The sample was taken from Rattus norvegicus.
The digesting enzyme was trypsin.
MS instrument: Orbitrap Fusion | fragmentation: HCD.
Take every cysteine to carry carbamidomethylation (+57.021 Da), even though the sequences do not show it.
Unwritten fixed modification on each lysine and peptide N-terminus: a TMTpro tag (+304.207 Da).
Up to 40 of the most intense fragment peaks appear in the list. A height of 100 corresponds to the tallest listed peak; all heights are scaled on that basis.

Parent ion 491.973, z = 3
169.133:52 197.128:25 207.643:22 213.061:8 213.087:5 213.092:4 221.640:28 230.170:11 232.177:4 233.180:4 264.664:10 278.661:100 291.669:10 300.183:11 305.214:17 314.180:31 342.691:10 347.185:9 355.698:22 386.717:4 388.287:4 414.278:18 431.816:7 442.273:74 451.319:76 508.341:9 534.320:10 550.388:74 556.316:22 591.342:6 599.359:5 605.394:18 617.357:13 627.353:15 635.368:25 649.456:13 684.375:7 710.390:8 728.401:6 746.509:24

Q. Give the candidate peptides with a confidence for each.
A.
1. HNATPVVK (firm, 99%)

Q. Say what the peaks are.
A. 451.319 y1, 550.388 y2, 649.456 y3, 746.509 y4, 442.273 b1, 221.640 b1++, 556.316 b2, 278.661 b2++, 627.353 b3, 314.180 b3++, 728.401 b4, 710.390 b4-H2O, 355.698 b4-H2O++, 414.278 a1, 599.359 a3, 169.133 int. PV-CO, 197.128 int. PV, 305.214 whole tag